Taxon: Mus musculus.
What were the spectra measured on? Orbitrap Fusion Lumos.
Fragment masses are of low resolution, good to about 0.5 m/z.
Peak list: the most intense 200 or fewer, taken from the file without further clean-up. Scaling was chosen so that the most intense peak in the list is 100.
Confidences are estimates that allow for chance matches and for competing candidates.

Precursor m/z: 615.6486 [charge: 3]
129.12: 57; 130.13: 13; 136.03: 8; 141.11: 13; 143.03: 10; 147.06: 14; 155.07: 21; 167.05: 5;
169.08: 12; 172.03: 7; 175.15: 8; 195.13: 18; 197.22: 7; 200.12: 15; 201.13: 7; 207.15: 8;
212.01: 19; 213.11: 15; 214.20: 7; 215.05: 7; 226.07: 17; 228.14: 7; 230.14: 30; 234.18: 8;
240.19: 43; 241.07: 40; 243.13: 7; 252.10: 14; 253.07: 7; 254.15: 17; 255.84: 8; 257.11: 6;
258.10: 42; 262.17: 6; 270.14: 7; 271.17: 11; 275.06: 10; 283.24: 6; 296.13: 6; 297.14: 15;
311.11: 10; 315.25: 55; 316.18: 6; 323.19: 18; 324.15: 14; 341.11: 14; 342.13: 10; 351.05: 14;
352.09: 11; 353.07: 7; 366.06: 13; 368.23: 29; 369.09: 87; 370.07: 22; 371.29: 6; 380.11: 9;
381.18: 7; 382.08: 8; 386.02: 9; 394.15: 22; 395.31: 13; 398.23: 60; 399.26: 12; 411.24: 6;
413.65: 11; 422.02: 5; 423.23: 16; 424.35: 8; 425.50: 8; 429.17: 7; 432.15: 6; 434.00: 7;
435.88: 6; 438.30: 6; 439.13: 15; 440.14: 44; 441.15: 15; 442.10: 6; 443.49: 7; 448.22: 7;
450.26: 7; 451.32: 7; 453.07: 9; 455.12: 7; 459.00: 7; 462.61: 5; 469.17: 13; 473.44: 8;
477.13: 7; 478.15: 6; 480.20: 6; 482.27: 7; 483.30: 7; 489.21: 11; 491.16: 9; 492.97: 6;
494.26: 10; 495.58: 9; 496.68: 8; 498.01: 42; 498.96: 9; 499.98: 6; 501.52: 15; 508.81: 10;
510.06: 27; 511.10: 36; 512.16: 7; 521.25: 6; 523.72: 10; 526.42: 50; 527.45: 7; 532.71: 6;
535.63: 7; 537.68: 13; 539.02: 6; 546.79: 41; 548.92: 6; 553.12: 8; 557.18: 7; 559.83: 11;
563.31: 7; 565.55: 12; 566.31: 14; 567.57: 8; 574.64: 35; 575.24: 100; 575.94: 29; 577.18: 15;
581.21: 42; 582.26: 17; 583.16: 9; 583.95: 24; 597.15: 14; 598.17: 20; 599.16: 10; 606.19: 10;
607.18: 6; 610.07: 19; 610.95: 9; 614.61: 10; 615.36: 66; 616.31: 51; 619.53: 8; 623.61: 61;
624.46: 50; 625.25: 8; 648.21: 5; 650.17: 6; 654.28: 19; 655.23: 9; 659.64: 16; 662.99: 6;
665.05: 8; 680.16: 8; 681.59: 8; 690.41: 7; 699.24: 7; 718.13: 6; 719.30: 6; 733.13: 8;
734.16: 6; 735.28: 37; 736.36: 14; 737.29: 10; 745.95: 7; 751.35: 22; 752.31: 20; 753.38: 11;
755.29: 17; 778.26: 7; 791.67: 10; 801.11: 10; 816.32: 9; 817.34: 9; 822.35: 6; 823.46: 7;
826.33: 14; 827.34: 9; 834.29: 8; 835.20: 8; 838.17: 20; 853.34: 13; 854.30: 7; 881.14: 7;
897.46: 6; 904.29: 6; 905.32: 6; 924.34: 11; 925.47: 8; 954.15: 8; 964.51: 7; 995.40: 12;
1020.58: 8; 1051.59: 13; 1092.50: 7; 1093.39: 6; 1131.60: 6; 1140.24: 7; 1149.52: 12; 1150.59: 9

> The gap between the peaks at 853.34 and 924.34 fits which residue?
Observed difference: 71.00. Matching residue: alanine (A). Residue mass: 71.04.

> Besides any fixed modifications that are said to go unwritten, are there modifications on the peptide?
Yes, phosphorylation on T15.

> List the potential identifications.
QEQAAAPGPAATKKT(+79.97)PAK
Chance of being right: 99%

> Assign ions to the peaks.
575.24 -> y11++, 398.23 -> y4-H3PO4, 129.12 -> y1-H2O, 315.25 -> y3, 526.42 -> y5-H3PO4 or y11-H3PO4++, 440.14 -> y13+++ or b4-NH3, 240.19 -> b2-H2O, 498.01 -> y10-H3PO4++ or y9++, 258.10 -> b2, 581.21 -> b6-H2O, 546.79 -> y10++, 230.14 -> a2, 582.26 -> b6-H2O isotope, 659.64 -> y13++, 147.06 -> y1, 853.34 -> y7, 399.26 -> y4-H3PO4 isotope, 1149.52 -> y11, 924.34 -> y8, 801.11 -> b17-H3PO4++, 1150.59 -> y11 isotope, 925.47 -> y8 isotope, 854.30 -> y7 isotope

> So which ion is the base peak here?
The m/z 575.24 peak is y11++, meaning the last 11 residues (GPAATKKTPAK), charge 2+.

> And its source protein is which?
Cell cycle exit and neuronal differentiation protein 1 (Cend1, Q9JKC6), residues 49 to 66.